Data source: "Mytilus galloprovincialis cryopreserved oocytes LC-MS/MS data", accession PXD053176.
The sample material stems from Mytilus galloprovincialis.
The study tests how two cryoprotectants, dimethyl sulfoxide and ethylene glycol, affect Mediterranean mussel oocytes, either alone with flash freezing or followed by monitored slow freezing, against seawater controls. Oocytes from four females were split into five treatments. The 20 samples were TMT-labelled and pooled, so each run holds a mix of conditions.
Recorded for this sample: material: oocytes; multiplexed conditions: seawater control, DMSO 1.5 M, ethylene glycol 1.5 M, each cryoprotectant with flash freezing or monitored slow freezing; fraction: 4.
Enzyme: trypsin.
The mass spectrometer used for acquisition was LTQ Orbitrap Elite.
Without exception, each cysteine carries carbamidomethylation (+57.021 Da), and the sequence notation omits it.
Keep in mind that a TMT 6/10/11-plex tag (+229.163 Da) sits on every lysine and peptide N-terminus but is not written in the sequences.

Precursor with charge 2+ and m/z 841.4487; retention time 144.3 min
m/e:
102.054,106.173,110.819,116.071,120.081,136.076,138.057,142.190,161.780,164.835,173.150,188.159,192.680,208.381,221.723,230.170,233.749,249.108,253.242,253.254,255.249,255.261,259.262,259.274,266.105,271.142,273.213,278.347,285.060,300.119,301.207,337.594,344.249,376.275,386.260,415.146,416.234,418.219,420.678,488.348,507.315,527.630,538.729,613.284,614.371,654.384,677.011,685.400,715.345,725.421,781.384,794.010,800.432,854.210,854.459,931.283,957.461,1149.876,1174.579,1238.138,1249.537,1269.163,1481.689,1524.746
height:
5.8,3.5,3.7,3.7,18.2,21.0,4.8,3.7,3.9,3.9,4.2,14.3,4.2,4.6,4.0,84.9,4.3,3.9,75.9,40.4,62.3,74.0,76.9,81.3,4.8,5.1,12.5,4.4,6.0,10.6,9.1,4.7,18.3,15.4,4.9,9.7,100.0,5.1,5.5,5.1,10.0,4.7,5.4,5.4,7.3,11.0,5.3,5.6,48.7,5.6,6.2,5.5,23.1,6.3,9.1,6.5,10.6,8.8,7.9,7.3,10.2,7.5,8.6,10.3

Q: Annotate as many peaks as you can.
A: {"b2": 416.234, "whole tag": 230.170, "b5": 715.345, "immonium F": 120.081, "y1": 376.275, "a1": 273.213, "y3": 654.384, "int DPS": 300.119, "y2": 507.315, "int DPSD": 415.146, "y5": 854.459, "b1": 301.207, "immonium E": 102.054, "y4": 725.421, "int PSDIEA": 613.284}

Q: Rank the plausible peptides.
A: ADPSDIEAFMK (99%)

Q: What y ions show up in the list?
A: y1, y2, y3, y4 and y5.

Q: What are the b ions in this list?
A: b1, b2 and b5.

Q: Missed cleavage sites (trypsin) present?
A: There are none.